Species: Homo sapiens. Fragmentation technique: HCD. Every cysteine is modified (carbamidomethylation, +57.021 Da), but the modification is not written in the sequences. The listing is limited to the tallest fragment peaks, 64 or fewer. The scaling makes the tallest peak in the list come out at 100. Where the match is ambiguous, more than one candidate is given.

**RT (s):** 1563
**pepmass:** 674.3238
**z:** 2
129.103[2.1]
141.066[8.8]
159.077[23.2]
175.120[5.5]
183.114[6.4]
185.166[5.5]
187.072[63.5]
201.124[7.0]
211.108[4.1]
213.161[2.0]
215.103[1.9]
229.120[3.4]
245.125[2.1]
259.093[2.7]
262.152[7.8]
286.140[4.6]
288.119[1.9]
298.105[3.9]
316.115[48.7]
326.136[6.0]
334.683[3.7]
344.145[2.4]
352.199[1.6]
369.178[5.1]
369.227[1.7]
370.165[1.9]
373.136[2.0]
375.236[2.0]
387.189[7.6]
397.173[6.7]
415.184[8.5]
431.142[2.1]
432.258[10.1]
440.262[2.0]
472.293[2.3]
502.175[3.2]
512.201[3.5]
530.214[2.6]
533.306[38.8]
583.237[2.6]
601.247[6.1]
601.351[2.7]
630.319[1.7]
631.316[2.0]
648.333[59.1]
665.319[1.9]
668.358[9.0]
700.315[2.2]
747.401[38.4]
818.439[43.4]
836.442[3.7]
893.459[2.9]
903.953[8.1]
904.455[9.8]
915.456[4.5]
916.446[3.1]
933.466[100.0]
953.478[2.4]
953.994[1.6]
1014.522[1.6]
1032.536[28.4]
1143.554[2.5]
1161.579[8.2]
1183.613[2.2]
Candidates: {"GEEVDAVDTGISR": "99%"}
Modifications: none
Chemical formula: C54H90N16O24
Calculated mass: 1346.6314 Da
Mass error: +1.2 ppm
Share of listed intensity explained: 86%
Bond coverage: 11 of 12
Source protein: DNA fragmentation factor subunit alpha (DFFA, O00273)
Precursor neutral mass: 1346.633 Da
Order taken from the database: G1-E2
Identified fragments:
159.077 a2
175.120 y1
183.114 int IS-H2O
187.072 b2
201.124 int IS
211.108 int EV-H2O
215.103 int VD
229.120 int EV
245.125 y2-NH3
259.093 int EE
262.152 y2
286.140 int VDA
288.119 a3
298.105 b3-H2O
316.115 b3
326.136 int EVD-H2O
344.145 int EVD
375.236 y3
387.189 a4
397.173 b4-H2O
415.184 b4
432.258 y4
512.201 b5-H2O
530.214 b5
533.306 y5
583.237 b6-H2O
601.247 b6
630.319 y6-H2O
648.333 y6
665.319 p-H2O^2
700.315 b7
747.401 y7
818.439 y8
915.456 y9-H2O
916.446 y9-NH3
933.466 y9
1014.522 y10-H2O
1032.536 y10
1161.579 y11